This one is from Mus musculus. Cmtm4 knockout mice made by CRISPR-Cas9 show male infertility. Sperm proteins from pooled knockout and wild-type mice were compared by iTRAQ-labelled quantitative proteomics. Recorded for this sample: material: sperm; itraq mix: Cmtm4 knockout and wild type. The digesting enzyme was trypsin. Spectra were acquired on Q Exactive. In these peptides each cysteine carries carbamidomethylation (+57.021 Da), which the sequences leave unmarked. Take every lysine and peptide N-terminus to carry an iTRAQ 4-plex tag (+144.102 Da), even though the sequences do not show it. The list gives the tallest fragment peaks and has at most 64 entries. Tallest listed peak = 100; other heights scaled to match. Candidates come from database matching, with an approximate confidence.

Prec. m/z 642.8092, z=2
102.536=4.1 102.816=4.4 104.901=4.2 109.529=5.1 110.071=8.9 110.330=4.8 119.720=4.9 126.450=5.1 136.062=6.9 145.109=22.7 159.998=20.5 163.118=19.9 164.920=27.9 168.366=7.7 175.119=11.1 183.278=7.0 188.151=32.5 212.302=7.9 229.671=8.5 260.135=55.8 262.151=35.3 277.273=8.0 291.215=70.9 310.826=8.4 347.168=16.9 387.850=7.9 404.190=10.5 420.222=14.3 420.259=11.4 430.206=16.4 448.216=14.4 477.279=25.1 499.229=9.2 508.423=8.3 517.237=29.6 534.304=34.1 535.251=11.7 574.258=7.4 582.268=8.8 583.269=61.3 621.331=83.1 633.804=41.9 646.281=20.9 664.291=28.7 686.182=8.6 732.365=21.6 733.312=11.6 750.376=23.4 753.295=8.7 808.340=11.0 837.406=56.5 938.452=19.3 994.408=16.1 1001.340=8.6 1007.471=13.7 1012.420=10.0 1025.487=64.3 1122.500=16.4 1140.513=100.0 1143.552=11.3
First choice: DSTSESGGEK
Chance of being right: 99%
Elemental formula: C45[13C]6H85N13[15N]2O23 | Share of listed intensity explained: 59% | Bonds covered: 9 of 9 | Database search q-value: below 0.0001 | Organism: Mus musculus | Observed mass: 1283.604 Da | Stretches of unproven order: none
Fragment annotation: 145.109 [tag ion], 260.135 [b1], 291.215 [y1], 347.168 [b2], 420.222 [a3], 420.259 [y2], 430.206 [b3-H2O], 448.216 [b3], 477.279 [y3], 517.237 [b4-H2O], 534.304 [y4], 535.251 [b4], 621.331 [y5], 633.804 [prec-H2O++], 646.281 [b5-H2O], 664.291 [b5], 732.365 [y6-H2O], 733.312 [b6-H2O], 750.376 [y6], 808.340 [b7], 837.406 [y7], 938.452 [y8], 994.408 [b9], 1007.471 [y9-H2O], 1025.487 [y9]